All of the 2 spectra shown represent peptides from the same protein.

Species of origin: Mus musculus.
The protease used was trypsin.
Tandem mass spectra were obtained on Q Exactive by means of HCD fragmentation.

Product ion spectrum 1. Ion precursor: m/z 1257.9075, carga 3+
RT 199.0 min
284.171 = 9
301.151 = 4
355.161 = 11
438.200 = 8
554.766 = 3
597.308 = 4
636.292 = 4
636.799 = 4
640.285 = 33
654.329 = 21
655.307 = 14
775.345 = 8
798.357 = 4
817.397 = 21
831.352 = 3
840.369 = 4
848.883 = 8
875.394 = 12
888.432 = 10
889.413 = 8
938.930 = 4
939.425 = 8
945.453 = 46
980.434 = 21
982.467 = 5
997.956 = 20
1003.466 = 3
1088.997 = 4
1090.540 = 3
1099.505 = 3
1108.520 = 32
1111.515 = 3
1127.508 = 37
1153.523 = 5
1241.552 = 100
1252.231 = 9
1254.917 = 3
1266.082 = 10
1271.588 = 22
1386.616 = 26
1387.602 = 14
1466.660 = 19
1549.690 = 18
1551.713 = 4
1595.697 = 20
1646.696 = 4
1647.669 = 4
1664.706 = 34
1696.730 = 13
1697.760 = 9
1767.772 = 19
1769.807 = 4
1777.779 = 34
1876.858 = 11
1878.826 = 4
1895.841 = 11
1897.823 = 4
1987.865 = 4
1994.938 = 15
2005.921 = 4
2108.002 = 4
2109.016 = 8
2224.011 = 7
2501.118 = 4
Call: (-17.03)-QGWERPGWFNPQETAQVLDYDYYGAYGNQAHK
ID confidence: 99%
Marked peaks: 284.171 [y2] | 301.151 [int TAQ] | 355.161 [int PQE] | 554.766 [y10++] | 597.308 [y5] | 636.292 [y11++] | 636.799 [y11++ 13C] | 640.285 [b5] | 654.329 [y6] | 655.307 [int PQETAQ] | 775.345 [y13++] | 798.357 [b13++] | 817.397 [y7] | 840.369 [b14-NH3++] | 848.883 [b14++] | 875.394 [b15-H2O++] | 888.432 [y8] | 938.930 [y16++] | 939.425 [b16-H2O++] | 945.453 [y9] | 980.434 [b8] | 997.956 [b17++] | 1088.997 [y19++] | 1108.520 [y10] | 1127.508 [b9] | 1153.523 [y20++] | 1241.552 [b10] | 1252.231 [precursor-NH3+++] | 1266.082 [y22++] | 1271.588 [y11] | 1386.616 [y12] | 1387.602 [y24-H2O++] | 1466.660 [b12] | 1549.690 [y13] | 1595.697 [b13] | 1646.696 [y14-H2O] | 1647.669 [y14-NH3] | 1664.706 [y14] | 1696.730 [b14] | 1767.772 [b15] | 1777.779 [y15] | 1876.858 [y16] | 1878.826 [b16-NH3] | 1895.841 [b16] | 1987.865 [y17-NH3] | 1994.938 [b17] | 2108.002 [b18] | 2109.016 [b18 13C] | 2501.118 [b21]

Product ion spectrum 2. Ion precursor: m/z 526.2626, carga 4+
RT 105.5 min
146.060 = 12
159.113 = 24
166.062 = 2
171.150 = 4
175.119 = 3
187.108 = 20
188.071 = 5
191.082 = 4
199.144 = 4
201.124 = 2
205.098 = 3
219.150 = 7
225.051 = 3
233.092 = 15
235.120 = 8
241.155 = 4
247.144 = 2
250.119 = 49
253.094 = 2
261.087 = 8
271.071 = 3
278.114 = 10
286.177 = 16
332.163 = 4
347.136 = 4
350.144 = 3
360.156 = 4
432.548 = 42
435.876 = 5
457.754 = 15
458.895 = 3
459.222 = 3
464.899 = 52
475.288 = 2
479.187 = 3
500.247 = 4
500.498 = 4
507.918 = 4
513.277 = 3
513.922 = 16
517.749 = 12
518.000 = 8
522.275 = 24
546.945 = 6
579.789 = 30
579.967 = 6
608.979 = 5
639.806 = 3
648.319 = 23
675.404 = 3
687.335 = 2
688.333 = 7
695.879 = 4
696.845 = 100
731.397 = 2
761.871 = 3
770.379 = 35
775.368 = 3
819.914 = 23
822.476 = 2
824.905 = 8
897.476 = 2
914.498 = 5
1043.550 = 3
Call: NYSVVFPHDEPLAGRNMR
ID confidence: 99%
Marked peaks: 159.113 [int SV-CO] | 171.150 [int VV-CO] | 175.119 [y1] | 187.108 [int SV] | 199.144 [int VV] | 219.150 [int VF-CO] | 235.120 [int PH] | 247.144 [int VF] | 250.119 [a2] | 253.094 [int HD] | 261.087 [b2-NH3] | 278.114 [b2] | 286.177 [int SVV] | 347.136 [b3-H2O] | 350.144 [int PHD] | 432.548 [y11+++] | 457.754 [y8++] | 464.899 [y12+++] | 479.187 [int PHDE] | 513.922 [y13+++] | 522.275 [y9++] | 546.945 [y14+++] | 579.789 [y10++] | 579.967 [y15+++] | 608.979 [y16+++] | 639.806 [y11-NH3++] | 648.319 [y11++] | 687.335 [y6-NH3] | 688.333 [y12-NH3++] | 696.845 [y12++] | 761.871 [y13-NH3++] | 770.379 [y13++] | 819.914 [y14++] | 897.476 [y8-NH3] | 914.498 [y8] | 1043.550 [y9]

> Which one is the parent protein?
Sarcosine dehydrogenase, mitochondrial (Sardh, Q99LB7).

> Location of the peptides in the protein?
NYSVVFPHDEPLAGRNMR (468-485), QGWERPGWFNPQETAQVLDYDYYGAYGNQAHK (504-535).

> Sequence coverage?
Coverage: 50 of 919 residues, 5%.